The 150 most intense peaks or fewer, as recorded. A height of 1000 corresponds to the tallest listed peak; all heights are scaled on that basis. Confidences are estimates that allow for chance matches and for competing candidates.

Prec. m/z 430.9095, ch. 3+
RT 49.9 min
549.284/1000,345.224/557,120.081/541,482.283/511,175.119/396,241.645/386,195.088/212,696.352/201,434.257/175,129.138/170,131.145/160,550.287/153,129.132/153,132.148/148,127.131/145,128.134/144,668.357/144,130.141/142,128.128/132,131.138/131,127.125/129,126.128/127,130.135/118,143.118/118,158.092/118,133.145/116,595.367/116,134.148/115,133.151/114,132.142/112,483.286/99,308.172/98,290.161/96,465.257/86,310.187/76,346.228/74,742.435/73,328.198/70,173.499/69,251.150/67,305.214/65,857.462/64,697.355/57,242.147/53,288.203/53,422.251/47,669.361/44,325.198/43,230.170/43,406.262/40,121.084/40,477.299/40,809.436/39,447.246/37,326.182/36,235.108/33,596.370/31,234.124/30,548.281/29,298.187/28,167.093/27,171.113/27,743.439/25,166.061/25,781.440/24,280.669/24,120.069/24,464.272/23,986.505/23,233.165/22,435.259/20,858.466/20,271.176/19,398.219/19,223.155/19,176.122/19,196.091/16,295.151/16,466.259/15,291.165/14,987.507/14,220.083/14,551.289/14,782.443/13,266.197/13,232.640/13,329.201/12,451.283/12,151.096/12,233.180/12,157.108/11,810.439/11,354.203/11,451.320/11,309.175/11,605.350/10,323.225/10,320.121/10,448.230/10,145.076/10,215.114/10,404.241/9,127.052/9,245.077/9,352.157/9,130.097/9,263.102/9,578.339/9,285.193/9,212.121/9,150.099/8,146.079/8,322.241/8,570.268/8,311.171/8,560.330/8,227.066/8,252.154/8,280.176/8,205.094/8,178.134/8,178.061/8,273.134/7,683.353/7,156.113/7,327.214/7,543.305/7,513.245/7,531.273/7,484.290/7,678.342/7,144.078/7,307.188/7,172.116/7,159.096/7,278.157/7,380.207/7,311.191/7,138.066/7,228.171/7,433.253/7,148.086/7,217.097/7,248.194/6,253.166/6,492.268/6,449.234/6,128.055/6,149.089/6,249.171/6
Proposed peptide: (+304.21)-EDFLHGLR (99%)
Formula: C52[13C]7H92N14[15N]2O16
Precursor mass error: +1.1 ppm
Explained intensity: 88%
Bond coverage: 7 of 7
From protein: Protein O-mannose kinase (Pomk, Q4V8A9)
Species: Rattus norvegicus
Peak labels: 175.119 y1; 288.203 y2; 345.224 y3; 482.283 y4; 241.645 y4^2; 595.367 y5; 298.187 y5^2; 742.435 y6; 857.462 y7; 434.257 b1; 549.284 b2; 696.352 b3; 809.436 b4; 157.108 y1-H2O; 158.092 y1-NH3; 271.176 y2-NH3; 327.214 y3-H2O; 328.198 y3-NH3; 464.272 y4-H2O; 465.257 y4-NH3; 578.339 y5-NH3; 531.273 b2-H2O; 678.342 b3-H2O; 406.262 a1; 668.357 a3; 781.440 a4; 143.118 int GL-CO; 167.093 int HG-CO; 171.113 int GL; 195.088 int HG; 223.155 int LH-CO; 235.108 int DF-CO; 251.150 int LH; 263.102 int DF; 308.172 int LHG; 398.219 int FLH; 513.245 int DFLH; 120.081 F immonium; 305.214 intact tag; 126.128 reporter ion; 127.125 reporter ion; 127.131 reporter ion; 128.128 reporter ion; 128.134 reporter ion; 129.132 reporter ion; 129.138 reporter ion; 130.135 reporter ion; 130.141 reporter ion; 131.138 reporter ion; 131.145 reporter ion; 132.142 reporter ion; 132.148 reporter ion; 133.145 reporter ion; 133.151 reporter ion; 134.148 reporter ion; 121.084 F immonium isotope; 159.096 y1-NH3 isotope; 172.116 int GL isotope; 176.122 y1 isotope; 196.091 int HG isotope; 242.147 y4^2 isotope; 252.154 int LH isotope; 309.175 int LHG isotope; 329.201 y3-NH3 isotope; 346.228 y3 isotope; 435.259 b1 isotope; 466.259 y4-NH3 isotope; 483.286 y4 isotope; 484.290 y4 2nd isotope; 550.287 b2 isotope; 551.289 b2 2nd isotope; 596.370 y5 isotope; 669.361 a3 isotope; 697.355 b3 isotope; 743.439 y6 isotope; 782.443 a4 isotope; 810.439 b4 isotope; 858.466 y7 isotope

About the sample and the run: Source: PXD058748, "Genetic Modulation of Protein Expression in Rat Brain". Sampled organism(s): Rattus norvegicus. Sample details: material: whole brain. The protease here was trypsin. Acquisition: HCD on Orbitrap Fusion.